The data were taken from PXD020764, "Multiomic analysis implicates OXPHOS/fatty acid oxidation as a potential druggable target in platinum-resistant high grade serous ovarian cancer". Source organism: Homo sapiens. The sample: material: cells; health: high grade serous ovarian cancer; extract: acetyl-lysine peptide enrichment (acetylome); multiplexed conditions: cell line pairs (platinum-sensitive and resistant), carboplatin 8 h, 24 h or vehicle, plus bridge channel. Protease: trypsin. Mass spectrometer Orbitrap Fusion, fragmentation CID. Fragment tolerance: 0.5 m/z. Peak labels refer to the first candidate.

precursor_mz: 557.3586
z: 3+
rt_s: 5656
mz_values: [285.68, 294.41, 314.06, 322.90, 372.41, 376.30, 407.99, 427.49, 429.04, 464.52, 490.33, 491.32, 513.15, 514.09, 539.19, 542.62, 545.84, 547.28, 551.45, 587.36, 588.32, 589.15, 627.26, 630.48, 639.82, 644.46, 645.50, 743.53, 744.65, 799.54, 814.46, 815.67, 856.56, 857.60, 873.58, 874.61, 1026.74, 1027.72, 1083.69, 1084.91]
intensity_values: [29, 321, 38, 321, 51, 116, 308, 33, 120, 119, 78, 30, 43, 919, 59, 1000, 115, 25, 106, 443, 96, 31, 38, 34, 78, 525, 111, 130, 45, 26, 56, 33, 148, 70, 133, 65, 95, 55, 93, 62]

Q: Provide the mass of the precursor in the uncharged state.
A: Applying (m/z − 1.00728) × 3 yields 1669.054 Da.

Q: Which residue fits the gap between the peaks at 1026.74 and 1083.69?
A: Gap of 56.95 observed, consistent with residue mass 57.02 for glycine (G).

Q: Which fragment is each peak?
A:
| m/z | ion |
|---|---|
| 542.62 | b8^2 |
| 514.09 | b7^2 |
| 644.46 | y4 |
| 587.36 | y3 |
| 294.41 | y3^2 |
| 322.90 | y4^2 |
| 407.99 | y5^2 |
| 856.56 | b6 |
| 743.53 | b5 |
| 429.04 | b6^2 |
| 464.52 | y6^2 |
| 376.30 | y1 |
| 645.50 | y4 isotope |
| 551.45 | p-H2O^3 |
| 588.32 | y3 isotope |
| 1026.74 | b7 |
| 1083.69 | b8 |
| 490.33 | y2 |
| 857.60 | b6 isotope |
| 814.46 | y5 |
| 1027.72 | b7 isotope |
| 372.41 | b5^2 |
| 744.65 | b5 isotope |
| 630.48 | b4 |
| 491.32 | y2 isotope |

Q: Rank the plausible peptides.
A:
1. [TMT6plex]-SVTLLIK[Acetyl]GPNK[TMT6plex]	0.99

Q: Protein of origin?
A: T-complex protein 1 subunit zeta (CCT6A, P40227), residues 371 to 381.

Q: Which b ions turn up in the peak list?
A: b4, b5, b6, b7 and b8.